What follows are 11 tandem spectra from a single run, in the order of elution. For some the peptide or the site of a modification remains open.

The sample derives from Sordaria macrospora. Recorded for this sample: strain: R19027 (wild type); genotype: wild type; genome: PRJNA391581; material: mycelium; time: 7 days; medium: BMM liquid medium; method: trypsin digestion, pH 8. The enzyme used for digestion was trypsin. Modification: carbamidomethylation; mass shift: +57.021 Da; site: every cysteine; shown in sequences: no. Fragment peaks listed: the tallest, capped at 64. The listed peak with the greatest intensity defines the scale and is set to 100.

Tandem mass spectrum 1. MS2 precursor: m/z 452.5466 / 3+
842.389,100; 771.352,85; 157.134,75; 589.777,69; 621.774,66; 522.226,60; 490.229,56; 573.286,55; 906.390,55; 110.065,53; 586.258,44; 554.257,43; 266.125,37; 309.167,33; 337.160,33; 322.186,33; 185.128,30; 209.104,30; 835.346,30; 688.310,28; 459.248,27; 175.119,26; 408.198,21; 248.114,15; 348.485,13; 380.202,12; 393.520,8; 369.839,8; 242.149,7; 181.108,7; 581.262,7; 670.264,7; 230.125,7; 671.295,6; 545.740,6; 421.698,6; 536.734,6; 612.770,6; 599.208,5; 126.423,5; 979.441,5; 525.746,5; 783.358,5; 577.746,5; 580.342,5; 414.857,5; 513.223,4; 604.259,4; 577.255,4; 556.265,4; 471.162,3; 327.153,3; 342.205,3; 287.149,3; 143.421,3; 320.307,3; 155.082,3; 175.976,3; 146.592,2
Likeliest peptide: LAGAHAM[+15.9949]DNHFR (near certain)
Peak annotations:
- a2, 157.134
- y1, 175.119
- int. AH-CO, 181.108
- b2, 185.128
- int. AH, 209.104
- y3 2+, 230.125
- b3, 242.149
- int. GAH, 266.125
- y4 2+, 287.149
- y2, 322.186
- int. AGAH, 337.160
- y3, 459.248
- int. HAM[+15.9949]D, 471.162
- y8-CH4SO 2+, 490.229
- y8-H2O 2+, 513.223
- y8 2+, 522.226
- y10-CH4SO 2+, 554.257
- y4-NH3, 556.265
- y4, 573.286
- y10-H2O 2+, 577.255
- y10-NH3 2+, 577.746
- y10 2+, 586.258
- y11-CH4SO 2+, 589.777
- y11-H2O 2+, 612.770
- y11 2+, 621.774
- y5-NH3, 671.295
- y5, 688.310
- y6-CH4SO, 771.352
- b8, 783.358
- y6, 835.346
- y7-CH4SO, 842.389
- y7, 906.390
- y8-CH4SO, 979.441

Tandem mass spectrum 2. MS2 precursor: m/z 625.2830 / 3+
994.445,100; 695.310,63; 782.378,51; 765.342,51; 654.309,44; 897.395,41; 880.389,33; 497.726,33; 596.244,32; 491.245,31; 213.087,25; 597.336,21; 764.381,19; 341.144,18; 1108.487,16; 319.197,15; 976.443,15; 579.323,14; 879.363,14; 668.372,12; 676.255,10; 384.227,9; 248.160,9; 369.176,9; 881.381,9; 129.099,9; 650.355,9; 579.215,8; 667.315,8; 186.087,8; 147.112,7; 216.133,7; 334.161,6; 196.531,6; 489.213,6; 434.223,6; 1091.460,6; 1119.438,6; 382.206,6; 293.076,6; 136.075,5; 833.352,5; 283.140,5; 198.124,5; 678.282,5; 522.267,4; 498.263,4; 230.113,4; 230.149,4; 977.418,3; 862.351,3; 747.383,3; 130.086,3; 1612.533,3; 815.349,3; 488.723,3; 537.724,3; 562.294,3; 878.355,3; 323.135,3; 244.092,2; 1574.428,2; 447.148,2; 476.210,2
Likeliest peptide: KSS[+79.9663]VNVANPDQYGDATK (likely); KS[+79.9663]SVNVANPDQYGDATK (long shot)
Peak annotations, taking the likeliest candidate:
- y1-NH3, 130.086
- immonium Y, 136.075
- y1, 147.112
- int. AN, 186.087
- b2-H2O, 198.124
- int. PD, 213.087
- b2, 216.133
- y2-H2O, 230.149
- int. DQ, 244.092
- y2, 248.160
- int. ANP, 283.140
- y3, 319.197
- int. PDQ, 341.144
- int. VANP, 382.206
- b4-H3PO4, 384.227
- y4, 434.223
- y9-H2O 2+, 488.723
- y9-NH3 2+, 489.213
- y5, 491.245
- y9 2+, 497.726
- b5-H3PO4, 498.263
- b5-NH3, 579.215
- b5, 596.244
- b6-H3PO4, 597.336
- y6, 654.309
- a6, 667.315
- b7-H3PO4, 668.372
- int. PDQYGD, 676.255
- b6-NH3, 678.282
- b6, 695.310
- y7-NH3, 765.342
- b8, 880.389
- y8, 897.395
- y9-H2O, 976.443
- y9-NH3, 977.418
- y9, 994.445
- y10-NH3, 1091.460
- y10, 1108.487

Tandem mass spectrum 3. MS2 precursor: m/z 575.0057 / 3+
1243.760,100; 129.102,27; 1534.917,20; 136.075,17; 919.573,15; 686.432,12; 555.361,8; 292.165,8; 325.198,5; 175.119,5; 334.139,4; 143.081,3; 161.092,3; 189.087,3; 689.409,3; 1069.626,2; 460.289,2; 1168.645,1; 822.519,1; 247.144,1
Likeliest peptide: STYKPARPPAVPLAVR (very likely)
Peak annotations:
- immonium Y, 136.075
- a2, 161.092
- y1, 175.119
- b2, 189.087
- int. YK, 292.165
- int. PAR, 325.198
- b3-H2O, 334.139
- y9 2+, 460.289
- y5, 555.361
- y13 2+, 686.432
- y8, 822.519
- y9, 919.573
- b11, 1168.645
- y12, 1243.760
- y14, 1534.917

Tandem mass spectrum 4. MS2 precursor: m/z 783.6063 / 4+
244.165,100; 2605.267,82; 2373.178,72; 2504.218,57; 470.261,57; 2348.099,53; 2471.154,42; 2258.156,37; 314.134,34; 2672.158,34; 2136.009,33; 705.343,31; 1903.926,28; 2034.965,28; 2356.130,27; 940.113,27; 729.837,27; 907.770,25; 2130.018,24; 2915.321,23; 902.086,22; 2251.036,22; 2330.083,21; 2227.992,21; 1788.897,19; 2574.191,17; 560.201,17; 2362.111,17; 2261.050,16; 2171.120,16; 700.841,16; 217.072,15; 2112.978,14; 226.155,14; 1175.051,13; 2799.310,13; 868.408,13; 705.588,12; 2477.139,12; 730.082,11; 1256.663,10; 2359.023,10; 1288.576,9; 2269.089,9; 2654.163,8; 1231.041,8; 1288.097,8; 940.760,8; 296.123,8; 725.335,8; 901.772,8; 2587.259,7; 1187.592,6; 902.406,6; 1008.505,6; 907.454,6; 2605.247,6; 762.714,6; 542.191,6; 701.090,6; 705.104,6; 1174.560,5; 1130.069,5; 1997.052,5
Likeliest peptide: TDPDTMDSSSGTERPTVPNAPRPAT[+79.9663]PEPK (toss-up); TDPDTMDSS[+79.9663]SGTERPTVPNAPRPATPEPK (long shot); TDPDTMDSSS[+79.9663]GTERPTVPNAPRPATPEPK (long shot); TDPDTMDS[+79.9663]SSGTERPTVPNAPRPATPEPK (long shot)
Peak annotations, taking the likeliest candidate:
- y2-H2O, 226.155
- y2, 244.165
- b3-H2O, 296.123
- b3, 314.134
- y4, 470.261
- int. PDTMD, 560.201
- y12-H3PO4, 1256.663
- y19-H3PO4, 1997.052
- y21-H3PO4, 2171.120
- y22-H3PO4, 2258.156
- y21, 2269.089
- y22, 2356.130
- y23-H3PO4, 2373.178
- y23, 2471.154
- y24-H3PO4, 2504.218
- y25-H3PO4, 2605.267
- y27, 2915.321

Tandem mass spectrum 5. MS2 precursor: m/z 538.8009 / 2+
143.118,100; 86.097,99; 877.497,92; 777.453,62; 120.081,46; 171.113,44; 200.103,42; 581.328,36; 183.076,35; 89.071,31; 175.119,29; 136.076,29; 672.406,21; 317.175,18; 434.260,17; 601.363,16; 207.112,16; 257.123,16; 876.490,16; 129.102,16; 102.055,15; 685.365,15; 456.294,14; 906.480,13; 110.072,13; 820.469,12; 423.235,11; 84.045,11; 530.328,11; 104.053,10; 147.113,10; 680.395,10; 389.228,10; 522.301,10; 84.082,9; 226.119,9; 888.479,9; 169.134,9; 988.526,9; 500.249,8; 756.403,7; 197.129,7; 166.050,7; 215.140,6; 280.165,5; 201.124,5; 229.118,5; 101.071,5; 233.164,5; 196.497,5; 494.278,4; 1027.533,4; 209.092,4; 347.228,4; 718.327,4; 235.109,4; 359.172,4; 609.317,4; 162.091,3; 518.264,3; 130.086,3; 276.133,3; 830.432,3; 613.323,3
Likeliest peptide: AQGFAALIER selected as M+1 (near certain)
Peak annotations:
- immonium E-H2O, 84.045
- immonium L/I, 86.097
- immonium Q, 101.071
- immonium E, 102.055
- immonium F, 120.081
- y1, 175.119
- b2-NH3, 183.076
- b2, 200.103
- b3, 257.123
- int. GFA, 276.133
- y4, 530.328
- y5, 601.363
- y6, 672.406
- y8, 876.490
- y8 M+1, 877.497

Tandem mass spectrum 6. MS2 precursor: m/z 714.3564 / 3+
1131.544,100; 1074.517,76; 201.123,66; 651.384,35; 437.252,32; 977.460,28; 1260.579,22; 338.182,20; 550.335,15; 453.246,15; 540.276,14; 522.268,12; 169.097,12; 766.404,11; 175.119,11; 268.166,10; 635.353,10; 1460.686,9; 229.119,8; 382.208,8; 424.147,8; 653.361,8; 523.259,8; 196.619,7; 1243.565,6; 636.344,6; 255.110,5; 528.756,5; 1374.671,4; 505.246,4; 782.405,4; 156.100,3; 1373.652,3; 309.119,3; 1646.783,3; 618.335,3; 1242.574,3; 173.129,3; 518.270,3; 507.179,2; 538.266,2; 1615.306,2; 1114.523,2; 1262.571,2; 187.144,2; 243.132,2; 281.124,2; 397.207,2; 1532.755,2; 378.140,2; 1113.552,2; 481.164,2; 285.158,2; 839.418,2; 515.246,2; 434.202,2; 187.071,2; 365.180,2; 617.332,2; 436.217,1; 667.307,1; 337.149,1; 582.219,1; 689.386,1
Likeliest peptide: DIPAVNASIEGPN[-17.0265]GGDTIVYR (likely)
Peak annotations:
- int. PA, 169.097
- y1, 175.119
- int. EG, 187.071
- a2, 201.123
- b2, 229.119
- int. IE, 243.132
- int. PAV, 268.166
- int. AVN, 285.158
- int. GPN[-17.0265]G, 309.119
- y2, 338.182
- int. PAVN, 382.208
- b4, 397.207
- int. PN[-17.0265]GGD, 424.147
- y3, 437.252
- int. PAVNA, 453.246
- y10-H2O 2+, 528.756
- int. PAVNAS, 540.276
- y4, 550.335
- y5, 651.384
- y6, 766.404
- y9, 977.460
- y10, 1074.517
- y11-H2O, 1113.552
- y11-NH3, 1114.523
- y11, 1131.544
- y12-H2O, 1242.574
- y12-NH3, 1243.565
- y12, 1260.579
- y13, 1373.652
- y14, 1460.686

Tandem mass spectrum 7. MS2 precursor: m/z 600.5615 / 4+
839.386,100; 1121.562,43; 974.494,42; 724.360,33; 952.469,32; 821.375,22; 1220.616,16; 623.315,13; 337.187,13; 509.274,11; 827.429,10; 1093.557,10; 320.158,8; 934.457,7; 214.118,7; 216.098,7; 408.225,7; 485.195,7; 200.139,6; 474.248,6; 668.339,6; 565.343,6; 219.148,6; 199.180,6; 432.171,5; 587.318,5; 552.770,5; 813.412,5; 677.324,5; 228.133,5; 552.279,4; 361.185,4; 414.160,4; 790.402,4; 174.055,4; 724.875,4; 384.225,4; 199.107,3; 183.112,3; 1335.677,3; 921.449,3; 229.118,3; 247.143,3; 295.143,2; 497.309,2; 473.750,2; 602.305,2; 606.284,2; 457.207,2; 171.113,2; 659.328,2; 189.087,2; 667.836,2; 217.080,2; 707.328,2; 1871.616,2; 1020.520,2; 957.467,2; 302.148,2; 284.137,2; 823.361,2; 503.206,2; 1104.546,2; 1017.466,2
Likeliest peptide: TPGKLTNDFFVNLLDTNTAW[+3.9949]K (very likely)
Peak annotations:
- a2, 171.113
- int. DT-CO, 189.087
- b2, 199.107
- int. VN, 214.118
- int. TN, 216.098
- int. DT, 217.080
- int. FV-CO, 219.148
- a3, 228.133
- int. LD, 229.118
- int. FV, 247.143
- int. FF, 295.143
- y2-NH3, 320.158
- y2, 337.187
- int. FVN, 361.185
- b4, 384.225
- y3, 408.225
- int. DTNT, 432.171
- b5, 497.309
- y4, 509.274
- b10-H2O 2+, 552.279
- b10-NH3 2+, 552.770
- b11-NH3 2+, 602.305
- y5-NH3, 606.284
- y5, 623.315
- b12-NH3 2+, 659.328
- b12 2+, 667.836
- y6-NH3, 707.328
- y6, 724.360
- y7-H2O, 821.375
- b8, 827.429
- y7, 839.386
- y8-H2O, 934.457
- y8, 952.469
- b9-NH3, 957.467
- b9, 974.494
- b10-NH3, 1104.546
- b10, 1121.562
- b11, 1220.616

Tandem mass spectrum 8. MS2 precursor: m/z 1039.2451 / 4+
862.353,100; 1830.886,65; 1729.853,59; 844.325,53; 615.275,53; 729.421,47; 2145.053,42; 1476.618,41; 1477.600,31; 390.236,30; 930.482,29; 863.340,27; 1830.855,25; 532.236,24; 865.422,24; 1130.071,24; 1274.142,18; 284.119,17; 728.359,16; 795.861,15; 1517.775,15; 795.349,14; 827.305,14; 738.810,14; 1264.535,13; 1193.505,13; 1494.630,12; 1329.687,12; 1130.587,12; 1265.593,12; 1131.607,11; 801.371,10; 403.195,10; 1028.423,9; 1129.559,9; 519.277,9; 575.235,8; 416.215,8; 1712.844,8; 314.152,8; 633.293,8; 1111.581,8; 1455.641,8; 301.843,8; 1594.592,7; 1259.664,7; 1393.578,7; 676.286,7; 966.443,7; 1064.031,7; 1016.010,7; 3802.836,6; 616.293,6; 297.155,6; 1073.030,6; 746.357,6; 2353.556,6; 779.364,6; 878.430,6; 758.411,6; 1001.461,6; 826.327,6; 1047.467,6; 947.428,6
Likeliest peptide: TQGSSNTGEPSFAETIMSALNTVTPDSTAQSISNPLEN[+0.9840]KK (near certain)
Peak annotations:
- y3, 390.236
- int. PSFA, 403.195
- y4, 519.277
- int. PSFAE, 532.236
- b6, 575.235
- b7, 676.286
- y6, 729.421
- b9-H2O, 844.325
- b9, 862.353
- y16 2+, 865.422
- y8, 930.482
- y19 2+, 1016.010
- b11-H2O, 1028.423
- y20-H2O 2+, 1064.031
- y20 2+, 1073.030
- y21 2+, 1129.559
- y10, 1130.587
- b12, 1193.505
- b13, 1264.535
- y24-NH3 2+, 1265.593
- y24 2+, 1274.142
- y12, 1329.687
- b14, 1393.578
- b15-H2O, 1476.618
- b15-NH3, 1477.600
- b15, 1494.630
- y14, 1517.775
- y16-NH3, 1712.844
- y16, 1729.853
- y17, 1830.886
- y20, 2145.053

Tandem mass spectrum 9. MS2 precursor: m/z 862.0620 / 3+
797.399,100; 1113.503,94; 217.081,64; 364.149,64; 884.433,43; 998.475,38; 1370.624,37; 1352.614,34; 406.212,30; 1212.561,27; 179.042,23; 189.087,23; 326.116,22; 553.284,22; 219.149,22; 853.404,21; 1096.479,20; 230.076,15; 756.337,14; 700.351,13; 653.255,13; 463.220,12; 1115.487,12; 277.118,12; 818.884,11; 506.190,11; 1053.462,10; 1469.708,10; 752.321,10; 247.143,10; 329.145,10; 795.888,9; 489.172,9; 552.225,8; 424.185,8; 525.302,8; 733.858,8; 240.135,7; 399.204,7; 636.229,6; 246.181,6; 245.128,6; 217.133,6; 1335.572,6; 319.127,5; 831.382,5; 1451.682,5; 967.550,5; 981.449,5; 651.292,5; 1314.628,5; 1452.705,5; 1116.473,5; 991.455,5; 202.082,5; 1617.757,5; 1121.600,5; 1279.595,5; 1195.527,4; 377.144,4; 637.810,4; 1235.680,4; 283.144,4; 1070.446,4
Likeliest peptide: SEFVNN[+0.9840]FEFVGTVDNSPFFCVK (toss-up); SEFVN[+0.9840]NFEFVGTVDNSPFFCVK (toss-up)
Peak annotations, taking the likeliest candidate:
- a2, 189.087
- int. NS, 202.082
- b2, 217.081
- int. PF-CO, 217.133
- int. FV-CO, 219.149
- int. NN[+0.9840], 230.076
- int. PF, 245.128
- y2, 246.181
- int. FV, 247.143
- int. EF, 277.118
- int. VNN[+0.9840], 329.145
- b3, 364.149
- int. NN[+0.9840]F, 377.144
- y6 2+, 399.204
- y3, 406.212
- int. FEF, 424.185
- b4, 463.220
- int. NN[+0.9840]FE, 506.190
- int. PFFC, 552.225
- y4, 553.284
- int. PFFCV, 651.292
- y5, 700.351
- y6, 797.399
- y7, 884.433
- y8-NH3, 981.449
- y8, 998.475
- y9-NH3, 1096.479
- y9, 1113.503
- y10, 1212.561
- y12-H2O, 1352.614
- y12, 1370.624
- y13-H2O, 1451.682
- y13, 1469.708

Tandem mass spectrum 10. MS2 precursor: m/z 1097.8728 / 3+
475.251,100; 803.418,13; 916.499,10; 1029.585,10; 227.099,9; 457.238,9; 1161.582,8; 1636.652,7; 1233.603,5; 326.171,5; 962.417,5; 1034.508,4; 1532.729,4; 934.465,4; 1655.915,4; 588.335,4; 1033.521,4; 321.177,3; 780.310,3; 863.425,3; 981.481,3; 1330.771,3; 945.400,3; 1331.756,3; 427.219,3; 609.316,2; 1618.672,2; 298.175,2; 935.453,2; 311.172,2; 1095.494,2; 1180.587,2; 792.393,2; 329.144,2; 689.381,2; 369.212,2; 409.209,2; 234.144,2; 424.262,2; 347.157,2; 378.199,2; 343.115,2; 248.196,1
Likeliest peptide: GSNFTSDASISENYYPEVTSLLLNTIPGSSK (very likely)
Peak annotations:
- y2, 234.144
- y3, 321.177
- int. PEV, 326.171
- int. PGSS, 329.144
- int. TIPG, 369.212
- y4, 378.199
- int. PEVT, 427.219
- y5-H2O, 457.238
- y5, 475.251
- y6, 588.335
- y7, 689.381
- b8, 780.310
- y8, 803.418
- y9, 916.499
- b10-H2O, 962.417
- y10, 1029.585
- y13, 1330.771
- b15-H2O, 1618.672
- b15, 1636.652
- y16, 1655.915

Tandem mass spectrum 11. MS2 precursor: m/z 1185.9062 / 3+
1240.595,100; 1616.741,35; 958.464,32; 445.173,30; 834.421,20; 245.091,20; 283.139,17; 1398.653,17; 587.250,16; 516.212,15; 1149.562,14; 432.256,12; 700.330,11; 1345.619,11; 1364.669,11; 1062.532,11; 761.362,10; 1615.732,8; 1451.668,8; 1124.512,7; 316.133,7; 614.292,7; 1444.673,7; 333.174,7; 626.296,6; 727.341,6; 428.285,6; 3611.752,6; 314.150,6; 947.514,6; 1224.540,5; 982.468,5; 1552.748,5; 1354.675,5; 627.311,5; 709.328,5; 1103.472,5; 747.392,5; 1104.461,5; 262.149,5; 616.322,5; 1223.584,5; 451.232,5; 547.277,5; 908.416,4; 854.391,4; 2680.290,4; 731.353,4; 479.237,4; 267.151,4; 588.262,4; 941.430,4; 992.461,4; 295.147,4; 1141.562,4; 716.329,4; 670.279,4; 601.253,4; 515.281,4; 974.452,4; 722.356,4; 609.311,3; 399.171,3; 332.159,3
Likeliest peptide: TGKDLTN[+0.9840]GGEEIEVTAPM[+15.9949]AEAALPGQPSFFFTNV (very likely)
Peak annotations:
- int. PGQ, 283.139
- int. PSF-H2O, 314.150
- int. APM[+15.9949], 316.133
- int. PSF, 332.159
- y3, 333.174
- int. PM[+15.9949]AE, 445.173
- b5, 515.281
- int. PM[+15.9949]AEA, 516.212
- int. PM[+15.9949]AEAA, 587.250
- int. PGQPSF, 614.292
- b6, 616.322
- int. PSFFF, 626.296
- y5, 627.311
- int. PSFFFT, 727.341
- b7, 731.353
- y8-NH3, 941.430
- y8, 958.464
- b10, 974.452
- b11, 1103.472
- y11-NH3, 1223.584
- y11, 1240.595
- b13, 1345.619
- b14, 1444.673
- b16, 1616.741